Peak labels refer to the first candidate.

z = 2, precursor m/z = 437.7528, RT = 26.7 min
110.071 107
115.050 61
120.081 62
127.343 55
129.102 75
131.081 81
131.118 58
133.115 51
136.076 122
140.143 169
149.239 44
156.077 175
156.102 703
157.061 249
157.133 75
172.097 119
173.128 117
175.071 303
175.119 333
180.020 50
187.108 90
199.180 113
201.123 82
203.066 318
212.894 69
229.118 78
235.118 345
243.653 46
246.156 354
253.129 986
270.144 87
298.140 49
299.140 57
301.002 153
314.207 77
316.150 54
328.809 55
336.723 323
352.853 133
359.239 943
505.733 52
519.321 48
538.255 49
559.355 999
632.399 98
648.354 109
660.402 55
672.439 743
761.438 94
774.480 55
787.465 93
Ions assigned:
175.119 y1 +R
246.156 y2 +A
359.239 y3 +I
559.355 y4 +K(lac)
672.439 y5 +L
336.723 y5 2+
787.465 y6 +D
203.066 b2 +SD
316.150 b3 +L
298.140 b3-H2O
175.071 a2
201.123 int DL-CO
229.118 int DL
314.207 int LK(lac)
ID: SDLK(lac)IAR (90%)
Mods: lactylation on K4; Calculated mass: 873.4920 Da; Share of listed intensity explained: 48%; Backbone bonds with an ion: 6 of 6; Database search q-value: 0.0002; Neutral mass: 873.491 Da; Order not shown by the fragments: none

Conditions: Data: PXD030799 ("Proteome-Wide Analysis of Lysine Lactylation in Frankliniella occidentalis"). Organism of origin: Frankliniella sp. BIOUG14947-G11. Sample conditions: material: whole insect; extract: anti-lactyllysine immunoaffinity enrichment. The protease used was trypsin. MS2 spectra: HCD, acquired on Q Exactive HF.